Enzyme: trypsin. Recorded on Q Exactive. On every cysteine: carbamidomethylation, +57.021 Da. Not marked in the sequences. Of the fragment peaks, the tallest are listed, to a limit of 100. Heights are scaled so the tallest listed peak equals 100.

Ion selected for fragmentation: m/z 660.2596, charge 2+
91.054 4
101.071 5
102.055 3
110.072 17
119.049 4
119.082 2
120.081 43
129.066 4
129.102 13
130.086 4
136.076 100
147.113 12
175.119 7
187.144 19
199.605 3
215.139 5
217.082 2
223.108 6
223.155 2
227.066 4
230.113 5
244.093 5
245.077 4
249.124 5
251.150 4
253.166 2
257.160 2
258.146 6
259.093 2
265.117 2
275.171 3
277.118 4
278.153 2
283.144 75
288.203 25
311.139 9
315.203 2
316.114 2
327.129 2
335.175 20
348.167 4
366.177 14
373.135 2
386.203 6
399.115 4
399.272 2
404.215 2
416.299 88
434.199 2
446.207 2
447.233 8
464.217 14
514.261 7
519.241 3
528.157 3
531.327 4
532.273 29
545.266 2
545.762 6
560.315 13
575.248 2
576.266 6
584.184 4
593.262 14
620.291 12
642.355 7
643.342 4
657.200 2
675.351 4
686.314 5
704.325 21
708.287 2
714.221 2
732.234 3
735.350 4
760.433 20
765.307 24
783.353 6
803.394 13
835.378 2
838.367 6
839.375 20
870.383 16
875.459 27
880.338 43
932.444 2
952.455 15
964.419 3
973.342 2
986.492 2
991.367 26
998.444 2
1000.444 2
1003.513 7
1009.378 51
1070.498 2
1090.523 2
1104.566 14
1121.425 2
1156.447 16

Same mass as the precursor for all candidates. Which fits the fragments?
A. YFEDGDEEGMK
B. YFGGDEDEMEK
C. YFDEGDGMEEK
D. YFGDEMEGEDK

Pick A, YFEDGDEEGMK. b and y ions with a match: 11 for A, 4 for B, 7 for C and 5 for D.

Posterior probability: 99%
Annotated peaks: 102.055 (Imm-E), 120.081 (Imm-F), 129.102 (y1-H2O+), 130.086 (y1-NH3+), 136.076 (Imm-Y), 147.113 (y1+), 217.082 (int. ED-CO), 227.066 (int. ED-H2O), 245.077 (int. ED), 249.124 (int. FE-CO), 259.093 (int. EE), 277.118 (int. FE), 278.153 (y2+), 283.144 (a2+), 311.139 (b2+), 316.114 (int. EEG), 335.175 (y3+), 446.207 (y4-H2O+), 464.217 (y4+), 575.248 (y5-H2O+), 593.262 (y5+), 708.287 (y6+), 765.307 (y7+), 880.338 (y8+), 991.367 (y9-H2O+), 1009.378 (y9+), 1156.447 (y10+)